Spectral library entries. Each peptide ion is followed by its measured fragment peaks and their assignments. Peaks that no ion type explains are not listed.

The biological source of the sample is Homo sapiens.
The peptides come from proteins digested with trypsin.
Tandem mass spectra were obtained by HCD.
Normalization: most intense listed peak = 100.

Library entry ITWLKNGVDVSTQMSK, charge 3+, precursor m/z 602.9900
129.103;59.2 = y1-H2O
130.087;8.0 = y1-NH3
147.114;13.4 = y1
159.093;60.7 = imm. W
187.109;27.8 = internal-VS
187.145;70.4 = a2
215.104;7.4 = internal-VD
215.141;44.7 = b2
216.136;4.0 = y2-H2O
230.116;11.5 = internal-TQ
234.146;26.2 = y2
242.188;15.9 = internal-LK
243.148;4.1 = internal-KN
260.141;15.7 = internal-TW-CO
270.124;5.4 = internal-TW-H2O
271.142;13.1 = internal-NGV
272.178;26.9 = internal-WL-CO
288.136;31.9 = internal-TW
299.137;9.7 = internal-STQ-H2O
300.172;13.7 = internal-WL
317.148;9.2 = internal-STQ
365.188;35.8 = y3
383.210;28.3 = b3-H2O
386.171;7.4 = internal-NGVD
401.222;12.4 = b3
448.190;7.3 = internal-STQM
475.236;8.5 = y4-H2O
476.221;19.9 = y4-NH3
493.249;12.3 = y4
542.311;3.8 = internal-WLKN
594.297;28.6 = y5
647.333;9.1 = y12²⁺
663.313;12.9 = y6-H2O
681.327;100.0 = y6
780.398;51.0 = y7
895.425;52.2 = y8
1027.571;3.8 = b9
1051.516;26.4 = y10
1148.537;8.5 = y11-NH3
1165.562;33.5 = y11
1293.662;8.1 = y12
Probability: 99%

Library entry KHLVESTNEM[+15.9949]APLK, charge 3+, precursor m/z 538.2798
102.055;34.1 = imm. E
110.071;17.4 = imm. H
129.102;49.8 = y1-H2O
130.087;14.5 = y1-NH3
147.112;54.7 = y1
260.194;12.1 = y2
266.160;30.2 = b2
357.249;94.1 = y3
379.245;33.6 = b3
389.216;17.5 = b7-H2O²⁺
428.285;44.9 = y4
455.239;13.0 = b8²⁺
478.311;24.0 = b4
519.768;14.4 = b9²⁺
575.320;63.3 = y5
607.355;34.2 = b5
640.365;14.6 = y6-CH4SO
676.378;15.5 = b6-H2O
686.351;14.7 = y6-H2O
694.389;23.0 = b6
704.363;69.2 = y6
754.404;23.7 = y7-CH4SO
777.423;18.8 = b7-H2O
795.426;20.6 = b7
801.385;15.5 = y7-NH3
818.406;100.0 = y7
909.466;14.4 = b8
919.448;15.3 = y8
1006.492;16.5 = y9
Probability: 90%